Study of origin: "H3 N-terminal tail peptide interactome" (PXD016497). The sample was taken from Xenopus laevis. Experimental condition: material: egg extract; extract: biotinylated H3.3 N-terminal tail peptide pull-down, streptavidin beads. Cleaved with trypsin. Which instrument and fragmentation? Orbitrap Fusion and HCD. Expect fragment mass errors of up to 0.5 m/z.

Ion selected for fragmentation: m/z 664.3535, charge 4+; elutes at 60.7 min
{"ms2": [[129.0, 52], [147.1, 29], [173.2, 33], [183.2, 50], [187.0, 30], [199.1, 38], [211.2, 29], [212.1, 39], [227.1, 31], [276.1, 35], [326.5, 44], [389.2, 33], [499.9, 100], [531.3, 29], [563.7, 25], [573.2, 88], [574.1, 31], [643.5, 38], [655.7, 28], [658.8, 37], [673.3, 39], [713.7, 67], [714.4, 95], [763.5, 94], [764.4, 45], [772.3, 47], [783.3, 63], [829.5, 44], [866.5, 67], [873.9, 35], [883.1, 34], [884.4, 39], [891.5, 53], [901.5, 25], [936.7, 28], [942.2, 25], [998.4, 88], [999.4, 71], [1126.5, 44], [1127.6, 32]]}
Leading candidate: NRSNTPITLEGKDVMPEVNAVLEK
Reliability: 0.99
Modified residues: none | Precursor mass error: +3.9 ppm | Intensity explained: 55% | Protein's organism: Xenopus laevis | Order not fixed by the main ion series: N1-T5, P6-I7, G11-D13, N19-V21
Labelled peaks:
129.0	y1-H2O
147.1	y1
276.1	y2
389.2	y3
563.7	b10++
573.2	b5
574.1	b5 13C
673.3	y6
714.4	b13++
763.5	b14++
772.3	y7
783.3	b7
829.5	y15++
884.4	b8
901.5	y8
936.7	y17++
942.2	b17++
998.4	y9
999.4	y9 13C
1126.5	b10
1127.6	b10 13C